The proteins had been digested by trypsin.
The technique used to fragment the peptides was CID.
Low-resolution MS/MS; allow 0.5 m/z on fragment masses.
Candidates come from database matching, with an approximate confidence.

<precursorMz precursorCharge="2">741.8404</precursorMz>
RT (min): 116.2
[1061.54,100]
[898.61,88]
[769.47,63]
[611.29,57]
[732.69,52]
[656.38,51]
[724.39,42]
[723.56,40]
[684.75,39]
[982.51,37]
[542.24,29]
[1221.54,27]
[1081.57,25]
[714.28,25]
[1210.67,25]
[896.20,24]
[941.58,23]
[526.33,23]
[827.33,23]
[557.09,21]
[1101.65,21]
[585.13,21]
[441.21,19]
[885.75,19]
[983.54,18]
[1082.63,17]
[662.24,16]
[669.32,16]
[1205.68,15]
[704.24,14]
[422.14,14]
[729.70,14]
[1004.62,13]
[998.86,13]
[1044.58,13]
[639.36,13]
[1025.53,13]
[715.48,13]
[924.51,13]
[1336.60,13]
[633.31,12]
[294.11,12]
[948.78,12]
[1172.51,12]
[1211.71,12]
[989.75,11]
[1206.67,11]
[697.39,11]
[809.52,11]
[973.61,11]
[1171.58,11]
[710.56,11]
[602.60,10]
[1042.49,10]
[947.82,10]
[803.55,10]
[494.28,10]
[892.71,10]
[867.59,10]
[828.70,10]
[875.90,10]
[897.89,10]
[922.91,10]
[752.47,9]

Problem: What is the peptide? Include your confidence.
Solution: GGFC[+57.0215]YELNTFFK, near certain

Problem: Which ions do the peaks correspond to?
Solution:
  294.11 y2
  422.14 b4
  441.21 y3
  542.24 y4
  585.13 b5
  611.29 y9^2+
  639.36 y5-NH3
  656.38 y5
  684.75 y10^2+
  714.28 b6
  732.69 prec-H2O^2+
  769.47 y6
  827.33 b7
  898.61 y7
  1042.49 b9
  1061.54 y8
  1171.58 b10-H2O
  1172.51 b10-NH3
  1221.54 y9
  1336.60 b11

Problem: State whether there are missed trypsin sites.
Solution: There are none.